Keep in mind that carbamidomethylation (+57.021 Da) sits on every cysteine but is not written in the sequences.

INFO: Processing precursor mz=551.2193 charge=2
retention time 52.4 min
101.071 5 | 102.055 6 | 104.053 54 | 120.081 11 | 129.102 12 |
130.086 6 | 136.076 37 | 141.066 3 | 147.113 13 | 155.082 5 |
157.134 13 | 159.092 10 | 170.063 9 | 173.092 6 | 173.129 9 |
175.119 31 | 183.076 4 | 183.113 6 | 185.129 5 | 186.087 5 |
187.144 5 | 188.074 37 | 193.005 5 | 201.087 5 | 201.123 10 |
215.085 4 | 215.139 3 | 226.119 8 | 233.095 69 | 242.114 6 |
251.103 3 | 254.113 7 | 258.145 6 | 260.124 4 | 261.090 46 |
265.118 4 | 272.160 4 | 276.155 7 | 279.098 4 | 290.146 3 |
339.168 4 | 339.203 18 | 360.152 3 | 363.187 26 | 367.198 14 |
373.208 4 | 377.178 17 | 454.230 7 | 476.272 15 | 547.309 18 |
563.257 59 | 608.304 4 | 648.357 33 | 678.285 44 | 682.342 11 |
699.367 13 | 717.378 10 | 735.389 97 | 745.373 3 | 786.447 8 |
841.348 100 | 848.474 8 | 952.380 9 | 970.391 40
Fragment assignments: 175.12 y1, 290.15 y2, 377.18 y3, 563.26 y4, 678.29 y5, 841.35 y6, 970.39 y7, 261.09 b2, 360.15 y3-NH3, 952.38 y7-H2O, 233.10 a2, 251.10 YD-CO internal, 279.10 YD internal, 104.05 imm. M, 136.08 imm. Y, 159.09 imm. W
Candidate peptides:
1) MQ(deam)YDWSDR [high]
Modified residues: deamidation on Q2 | Monoisotopic mass: 1100.4233 Da | Error: +0.7 ppm | Intensity explained: 50% | Bond coverage: 7 of 7 | From protein: Periplakin (PPL, O60437) | Location: 237-244 | Species: Homo sapiens | Precursor neutral mass: 1100.424 Da

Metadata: The specimen is from Homo sapiens. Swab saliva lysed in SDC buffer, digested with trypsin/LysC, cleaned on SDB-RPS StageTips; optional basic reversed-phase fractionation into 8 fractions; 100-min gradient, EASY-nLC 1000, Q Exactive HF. enzyme=trypsin. Fragmentation used: HCD.